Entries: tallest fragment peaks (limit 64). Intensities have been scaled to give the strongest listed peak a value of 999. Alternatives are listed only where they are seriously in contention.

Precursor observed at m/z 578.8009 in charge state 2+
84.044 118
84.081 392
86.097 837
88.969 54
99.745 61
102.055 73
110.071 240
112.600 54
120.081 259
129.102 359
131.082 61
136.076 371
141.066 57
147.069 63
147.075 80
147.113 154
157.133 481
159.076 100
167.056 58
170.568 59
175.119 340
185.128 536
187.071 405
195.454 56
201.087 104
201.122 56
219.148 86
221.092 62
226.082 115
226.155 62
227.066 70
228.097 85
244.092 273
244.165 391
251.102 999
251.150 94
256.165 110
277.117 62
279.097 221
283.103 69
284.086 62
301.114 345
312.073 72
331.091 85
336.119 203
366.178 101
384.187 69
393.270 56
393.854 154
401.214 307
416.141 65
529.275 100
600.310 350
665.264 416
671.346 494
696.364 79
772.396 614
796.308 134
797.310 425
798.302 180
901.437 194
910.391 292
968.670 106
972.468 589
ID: ALAETAAQPER, very strong, 99%
Matched intensity: 38%
Bonds covered: 8 of 10
Specificity: one end was not made by the enzyme
Residues the ladder does not order: A1-L2, P9-E10
Peaks accounted for:
84.044 118 Imm-E-H2O
84.081 392 none
86.097 837 Imm-L/I
88.969 54 none
99.745 61 none
102.055 73 Imm-E
110.071 240 none
112.600 54 none
120.081 259 none
129.102 359 none
131.082 61 none
136.076 371 none
141.066 57 none
147.069 63 none
147.075 80 none
147.113 154 none
157.133 481 a2
159.076 100 none
167.056 58 none
170.568 59 none
175.119 340 y1
185.128 536 b2
187.071 405 none
195.454 56 none
201.087 104 none
201.122 56 none
219.148 86 none
221.092 62 none
226.082 115 none
226.155 62 none
227.066 70 none
228.097 85 none
244.092 273 none
244.165 391 none
251.102 999 none
251.150 94 none
256.165 110 b3
277.117 62 none
279.097 221 none
283.103 69 none
284.086 62 none
301.114 345 none
312.073 72 none
331.091 85 none
336.119 203 none
366.178 101 none
384.187 69 y3-NH3
393.270 56 none
393.854 154 none
401.214 307 y3
416.141 65 none
529.275 100 y4
600.310 350 y5
665.264 416 none
671.346 494 y6
696.364 79 none
772.396 614 y7
796.308 134 none
797.310 425 none
798.302 180 none
901.437 194 y8
910.391 292 none
968.670 106 none
972.468 589 y9

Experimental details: Species sampled: Schistosoma mansoni. Sample details: material: esophageal fragment of adult worm; time: adult, 45 days after mouse infection. Peptides were produced with trypsin as the protease. The experiment used Q Exactive HF as its mass spectrometer.